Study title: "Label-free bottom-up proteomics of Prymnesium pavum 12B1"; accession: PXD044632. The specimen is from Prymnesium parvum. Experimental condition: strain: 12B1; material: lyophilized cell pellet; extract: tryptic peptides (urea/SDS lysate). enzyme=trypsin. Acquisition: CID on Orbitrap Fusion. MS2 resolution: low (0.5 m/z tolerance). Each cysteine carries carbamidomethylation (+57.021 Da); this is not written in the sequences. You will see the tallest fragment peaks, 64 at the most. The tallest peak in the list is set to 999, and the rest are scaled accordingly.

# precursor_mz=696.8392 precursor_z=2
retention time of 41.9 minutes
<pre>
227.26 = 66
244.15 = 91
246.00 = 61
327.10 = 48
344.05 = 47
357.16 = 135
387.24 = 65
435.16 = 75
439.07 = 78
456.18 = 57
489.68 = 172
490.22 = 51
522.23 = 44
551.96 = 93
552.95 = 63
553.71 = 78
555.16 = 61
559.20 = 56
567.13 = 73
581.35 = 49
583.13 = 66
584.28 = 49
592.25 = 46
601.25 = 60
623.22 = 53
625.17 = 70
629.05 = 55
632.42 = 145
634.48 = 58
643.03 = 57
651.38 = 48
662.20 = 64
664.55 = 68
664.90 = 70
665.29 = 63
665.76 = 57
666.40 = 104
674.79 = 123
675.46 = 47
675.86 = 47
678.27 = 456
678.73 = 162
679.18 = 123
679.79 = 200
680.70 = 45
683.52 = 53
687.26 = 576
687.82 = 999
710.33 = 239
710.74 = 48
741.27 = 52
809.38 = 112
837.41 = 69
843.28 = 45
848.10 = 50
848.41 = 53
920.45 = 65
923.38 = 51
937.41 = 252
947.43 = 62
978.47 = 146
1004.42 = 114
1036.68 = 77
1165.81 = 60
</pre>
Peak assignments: {"y(3)": 435.16, "y(5)": 623.22, "y(6)": 710.33, "y(7)": 809.38, "y(8)": 937.41, "b(2)": 244.15, "b(3)": 357.16, "b(4)": 456.18, "b(5)": 584.28, "b(6)": 683.52, "y(8)-NH3": 920.45, "b(6)-H2O": 665.29, "b(6)-NH3": 666.40, "precursor-H2O++": 687.82}
ID: QDLVQVSSTCQK
Estimated confidence: 0.99
PTMs: only the fixed ones | Elemental formula: C56H97N17O22S | Mass error: -5.5 ppm | From protein: Bardet-Biedl syndrome 7 protein homolog (AB1Y20_019408, A0AB34JUY1) | Location: 8-19 | Species: Prymnesium parvum